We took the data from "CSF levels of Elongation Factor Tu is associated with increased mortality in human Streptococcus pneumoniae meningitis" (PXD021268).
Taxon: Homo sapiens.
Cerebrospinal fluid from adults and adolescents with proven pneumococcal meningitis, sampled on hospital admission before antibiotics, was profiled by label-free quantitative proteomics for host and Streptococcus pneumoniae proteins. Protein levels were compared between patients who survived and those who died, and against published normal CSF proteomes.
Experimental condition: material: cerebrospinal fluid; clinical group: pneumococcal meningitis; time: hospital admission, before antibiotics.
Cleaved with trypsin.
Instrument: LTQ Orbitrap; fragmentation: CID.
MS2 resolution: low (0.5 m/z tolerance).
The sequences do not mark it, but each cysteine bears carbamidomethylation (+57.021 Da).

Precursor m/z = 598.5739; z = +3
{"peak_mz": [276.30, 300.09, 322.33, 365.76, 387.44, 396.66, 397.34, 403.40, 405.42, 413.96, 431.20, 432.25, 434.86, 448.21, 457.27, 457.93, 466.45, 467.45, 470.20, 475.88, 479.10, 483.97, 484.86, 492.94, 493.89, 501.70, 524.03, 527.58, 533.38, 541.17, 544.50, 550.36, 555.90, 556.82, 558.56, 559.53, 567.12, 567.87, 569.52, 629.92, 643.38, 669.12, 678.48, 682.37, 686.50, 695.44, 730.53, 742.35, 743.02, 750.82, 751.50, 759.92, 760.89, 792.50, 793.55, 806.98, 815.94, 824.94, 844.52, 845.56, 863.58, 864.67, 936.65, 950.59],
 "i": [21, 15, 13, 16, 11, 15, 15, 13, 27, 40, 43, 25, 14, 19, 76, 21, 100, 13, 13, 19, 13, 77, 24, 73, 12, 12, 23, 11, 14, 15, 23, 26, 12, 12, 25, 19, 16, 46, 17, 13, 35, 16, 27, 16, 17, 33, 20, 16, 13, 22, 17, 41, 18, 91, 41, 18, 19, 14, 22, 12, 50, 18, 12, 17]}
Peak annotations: {"y2 +EK": 276.30, "y3 +E": 405.42, "y5 +CL": 678.48, "y6 +N": 792.50, "y7 +A": 863.58, "y8 +S": 950.59, "y8^2": 475.88, "y12^2": 682.37, "b3 +RCN": 431.20, "b5 +PD": 643.38, "b5^2": 322.33, "b6^2 +S": 365.76, "b7 +N": 844.52, "b8^2 +S": 466.45, "b12^2": 695.44, "b13^2 +E": 759.92, "b7-H2O^2": 413.96, "b9-H2O^2": 492.94, "b6 or y13-H2O^2": 730.53, "y6 13C": 793.55, "b7 13C": 845.56, "y7 13C": 864.67}
ID: RCNPDSNSANCLEEK [confident]
Chemical formula: C68H112N24O29S2 | Theoretical neutral mass: 1792.7468 Da | Mass error: -26.2 ppm | Intensity explained: 48% | Backbone bonds with an ion: 9 of 14 | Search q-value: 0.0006 | Protein match: Serglycin (SRGN, P10124) | Observed mass: 1792.700 Da | Peptide ends: one end was not made by the enzyme | Order taken from the database: R1-N3, P4-D5, C11-L12, E14-K15